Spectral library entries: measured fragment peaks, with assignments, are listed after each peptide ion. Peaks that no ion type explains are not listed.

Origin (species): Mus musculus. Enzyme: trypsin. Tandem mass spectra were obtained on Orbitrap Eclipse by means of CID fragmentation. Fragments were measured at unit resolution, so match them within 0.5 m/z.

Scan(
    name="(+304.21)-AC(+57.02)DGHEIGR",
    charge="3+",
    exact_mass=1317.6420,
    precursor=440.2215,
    mz=np.array([334.79, 423.68, 474.19, 487.76, 572.76, 651.41]),
    rel=np.array([100, 50, 94, 97, 57, 50]),
    ion=["y6++", "b5++", "y4", "b6++", "b8++", "b3"]
)
Assignment confidence: 0.90